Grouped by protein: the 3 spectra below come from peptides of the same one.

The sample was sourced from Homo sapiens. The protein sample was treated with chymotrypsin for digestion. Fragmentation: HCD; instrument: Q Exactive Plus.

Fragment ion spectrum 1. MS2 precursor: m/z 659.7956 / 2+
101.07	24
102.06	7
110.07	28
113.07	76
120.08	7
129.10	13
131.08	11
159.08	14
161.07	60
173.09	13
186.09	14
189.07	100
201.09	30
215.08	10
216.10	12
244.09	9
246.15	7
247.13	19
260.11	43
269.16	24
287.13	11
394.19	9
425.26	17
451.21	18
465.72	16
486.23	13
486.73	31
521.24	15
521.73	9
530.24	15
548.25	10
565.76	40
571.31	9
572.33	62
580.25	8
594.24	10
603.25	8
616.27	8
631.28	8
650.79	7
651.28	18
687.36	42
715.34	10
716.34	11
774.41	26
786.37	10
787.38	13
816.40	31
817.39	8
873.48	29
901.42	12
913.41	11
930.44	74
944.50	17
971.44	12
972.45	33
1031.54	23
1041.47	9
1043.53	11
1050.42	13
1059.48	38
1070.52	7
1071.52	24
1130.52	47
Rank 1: GMAENEDFRHL, confident, 99%
Ion assignments:
101.07	24	?
102.06	7	immonium E
110.07	28	immonium H
113.07	76	?
120.08	7	immonium F
129.10	13	?
131.08	11	?
159.08	14	?
161.07	60	a2
173.09	13	internal AE-CO
186.09	14	?
189.07	100	b2
201.09	30	internal AE
215.08	10	?
216.10	12	internal EN-CO
244.09	9	internal EN
246.15	7	?
247.13	19	?
260.11	43	b3
269.16	24	y2
287.13	11	?
394.19	9	?
425.26	17	y3
451.21	18	?
465.72	16	y7^2+
486.23	13	?
486.73	31	?
521.24	15	y8-H2O^2+
521.73	9	y8-NH3^2+
530.24	15	y8^2+
548.25	10	internal EDFR
565.76	40	y9^2+
571.31	9	?
572.33	62	y4
580.25	8	?
594.24	10	b10^2+
603.25	8	?
616.27	8	?
631.28	8	y10^2+
650.79	7	prec-H2O^2+
651.28	18	prec-NH3^2+
687.36	42	y5
715.34	10	?
716.34	11	?
774.41	26	?
786.37	10	?
787.38	13	?
816.40	31	y6
817.39	8	?
873.48	29	?
901.42	12	?
913.41	11	y7-NH3
930.44	74	y7
944.50	17	?
971.44	12	?
972.45	33	?
1031.54	23	?
1041.47	9	y8-H2O
1043.53	11	?
1050.42	13	b9
1059.48	38	y8
1070.52	7	?
1071.52	24	?
1130.52	47	y9

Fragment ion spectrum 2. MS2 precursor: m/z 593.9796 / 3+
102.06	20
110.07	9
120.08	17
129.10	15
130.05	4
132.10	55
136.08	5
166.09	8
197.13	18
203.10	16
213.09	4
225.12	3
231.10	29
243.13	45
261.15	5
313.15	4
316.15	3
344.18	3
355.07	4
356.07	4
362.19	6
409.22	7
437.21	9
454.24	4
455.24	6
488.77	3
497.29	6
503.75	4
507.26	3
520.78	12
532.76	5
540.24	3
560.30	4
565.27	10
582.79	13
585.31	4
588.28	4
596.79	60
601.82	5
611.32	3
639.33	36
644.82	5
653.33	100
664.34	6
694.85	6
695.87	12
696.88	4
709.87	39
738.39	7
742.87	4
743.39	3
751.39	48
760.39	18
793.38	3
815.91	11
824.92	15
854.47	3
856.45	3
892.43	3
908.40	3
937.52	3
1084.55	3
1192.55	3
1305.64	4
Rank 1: IGEHQVEDRQLITEL, confident, 99%
Ion assignments:
102.06	20	immonium E
110.07	9	immonium H
120.08	17	?
129.10	15	?
130.05	4	?
132.10	55	y1
136.08	5	?
166.09	8	?
197.13	18	?
203.10	16	internal TE-CO
213.09	4	internal TE-H2O
225.12	3	?
231.10	29	internal TE
243.13	45	y2-H2O
261.15	5	y2
313.15	4	?
316.15	3	?
344.18	3	y3-H2O
355.07	4	?
356.07	4	?
362.19	6	y3
409.22	7	a4
437.21	9	b4
454.24	4	?
455.24	6	?
488.77	3	?
497.29	6	?
503.75	4	?
507.26	3	?
520.78	12	?
532.76	5	b9^2+
540.24	3	?
560.30	4	?
565.27	10	b5
582.79	13	?
585.31	4	?
588.28	4	b10-NH3^2+
596.79	60	b10^2+
601.82	5	?
611.32	3	?
639.33	36	?
644.82	5	b11-NH3^2+
653.33	100	b11^2+
664.34	6	b6
694.85	6	?
695.87	12	?
696.88	4	?
709.87	39	b12^2+
738.39	7	?
742.87	4	?
743.39	3	?
751.39	48	b13-H2O^2+
760.39	18	b13^2+
793.38	3	b7
815.91	11	b14-H2O^2+
824.92	15	b14^2+
854.47	3	?
856.45	3	?
892.43	3	?
908.40	3	?
937.52	3	?
1084.55	3	?
1192.55	3	?
1305.64	4	?

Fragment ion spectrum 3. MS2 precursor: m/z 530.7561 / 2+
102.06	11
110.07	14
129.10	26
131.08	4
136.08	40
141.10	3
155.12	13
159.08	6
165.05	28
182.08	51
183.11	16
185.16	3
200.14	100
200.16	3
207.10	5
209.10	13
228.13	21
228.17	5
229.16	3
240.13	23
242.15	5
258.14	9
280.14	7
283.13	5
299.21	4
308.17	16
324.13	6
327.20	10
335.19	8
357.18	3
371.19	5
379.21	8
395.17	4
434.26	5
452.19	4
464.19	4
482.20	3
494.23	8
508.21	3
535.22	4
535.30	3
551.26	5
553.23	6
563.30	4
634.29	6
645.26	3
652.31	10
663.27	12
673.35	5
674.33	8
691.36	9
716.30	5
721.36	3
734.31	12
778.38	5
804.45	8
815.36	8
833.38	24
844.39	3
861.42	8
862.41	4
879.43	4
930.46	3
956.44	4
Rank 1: NLVAHADGTY, confident, 99%
Ion assignments:
102.06	11	?
110.07	14	immonium H
129.10	26	?
131.08	4	internal GT-CO
136.08	40	immonium Y
141.10	3	?
155.12	13	?
159.08	6	internal GT
165.05	28	?
182.08	51	y1
183.11	16	?
185.16	3	?
200.14	100	a2
200.16	3	?
207.10	5	?
209.10	13	internal AH
228.13	21	b2
228.17	5	?
229.16	3	?
240.13	23	?
242.15	5	?
258.14	9	?
280.14	7	internal AHA
283.13	5	y2
299.21	4	a3
308.17	16	internal VAH
324.13	6	internal HAD
327.20	10	b3
335.19	8	?
357.18	3	?
371.19	5	?
379.21	8	internal VAHA
395.17	4	internal AHAD
434.26	5	?
452.19	4	?
464.19	4	?
482.20	3	?
494.23	8	?
508.21	3	y5-H2O
535.22	4	?
535.30	3	b5
551.26	5	?
553.23	6	?
563.30	4	?
634.29	6	?
645.26	3	y6-H2O
652.31	10	?
663.27	12	y6
673.35	5	?
674.33	8	?
691.36	9	?
716.30	5	y7-H2O
721.36	3	b7
734.31	12	y7
778.38	5	b8
804.45	8	?
815.36	8	y8-H2O
833.38	24	y8
844.39	3	?
861.42	8	b9-H2O
862.41	4	b9-NH3
879.43	4	b9
930.46	3	?
956.44	4	?

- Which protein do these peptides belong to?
  Synapsin-2 (SYN2, Q92777).

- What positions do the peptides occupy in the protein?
  NLVAHADGTY (152-161), GMAENEDFRHL (191-201), IGEHQVEDRQLITEL (395-409).

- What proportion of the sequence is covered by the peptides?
  Sequence coverage: 36/582 residues, 6%.